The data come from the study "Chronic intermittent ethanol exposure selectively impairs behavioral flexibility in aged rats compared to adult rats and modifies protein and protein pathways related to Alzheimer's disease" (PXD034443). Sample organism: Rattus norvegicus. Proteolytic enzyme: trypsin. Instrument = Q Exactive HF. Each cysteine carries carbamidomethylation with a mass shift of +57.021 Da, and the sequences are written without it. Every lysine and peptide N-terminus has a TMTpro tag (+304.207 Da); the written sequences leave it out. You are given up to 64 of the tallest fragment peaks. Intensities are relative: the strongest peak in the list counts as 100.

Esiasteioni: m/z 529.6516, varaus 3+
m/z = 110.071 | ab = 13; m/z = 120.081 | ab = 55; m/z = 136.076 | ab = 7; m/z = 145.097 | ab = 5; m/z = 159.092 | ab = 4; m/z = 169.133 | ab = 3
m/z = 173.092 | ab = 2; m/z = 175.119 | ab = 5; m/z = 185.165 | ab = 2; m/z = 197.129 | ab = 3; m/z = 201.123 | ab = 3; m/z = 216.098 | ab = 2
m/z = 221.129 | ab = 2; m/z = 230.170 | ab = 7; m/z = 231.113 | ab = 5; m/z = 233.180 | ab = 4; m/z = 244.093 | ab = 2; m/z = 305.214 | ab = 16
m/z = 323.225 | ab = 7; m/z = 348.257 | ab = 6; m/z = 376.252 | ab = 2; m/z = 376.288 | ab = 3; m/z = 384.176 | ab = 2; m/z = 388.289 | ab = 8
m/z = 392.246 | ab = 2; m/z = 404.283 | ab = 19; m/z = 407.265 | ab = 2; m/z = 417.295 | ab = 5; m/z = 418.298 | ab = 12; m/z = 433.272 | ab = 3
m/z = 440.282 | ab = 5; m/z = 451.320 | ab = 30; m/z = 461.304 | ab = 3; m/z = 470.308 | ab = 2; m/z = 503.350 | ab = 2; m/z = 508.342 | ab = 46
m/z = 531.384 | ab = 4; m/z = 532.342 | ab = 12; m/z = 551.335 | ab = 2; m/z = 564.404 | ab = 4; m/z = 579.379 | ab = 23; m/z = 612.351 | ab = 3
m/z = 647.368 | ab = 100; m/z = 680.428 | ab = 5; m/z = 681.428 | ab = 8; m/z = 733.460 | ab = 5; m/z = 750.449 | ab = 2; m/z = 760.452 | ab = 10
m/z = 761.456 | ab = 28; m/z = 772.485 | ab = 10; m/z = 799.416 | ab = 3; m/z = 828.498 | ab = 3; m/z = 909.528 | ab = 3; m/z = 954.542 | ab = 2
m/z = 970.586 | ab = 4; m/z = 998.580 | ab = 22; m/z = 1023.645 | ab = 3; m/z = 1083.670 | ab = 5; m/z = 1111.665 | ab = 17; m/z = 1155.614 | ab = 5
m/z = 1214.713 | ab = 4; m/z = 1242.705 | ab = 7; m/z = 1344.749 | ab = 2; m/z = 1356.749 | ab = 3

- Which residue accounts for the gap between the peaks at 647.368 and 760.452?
  Spacing 113.084 -> leucine or isoleucine (L/I), residue mass 113.084.

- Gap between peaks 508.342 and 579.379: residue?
  The match is alanine (A): gap 71.037, residue mass 71.037.

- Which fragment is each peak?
  120.081 [F immonium], 145.097 [internal TA-CO], 173.092 [internal TA], 216.098 [internal QD-CO], 244.093 [internal QD], 305.214 [whole tag], 376.288 [a1+], 404.283 [b1+], 451.320 [y1+], 508.342 [y2+], 532.342 [b2+], 579.379 [y3+], 647.368 [b3+], 680.428 [y4+], 760.452 [b4+]

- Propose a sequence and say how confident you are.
  VQDIFTAGK - very strong

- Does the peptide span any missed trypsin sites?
  Missed cleavages: none.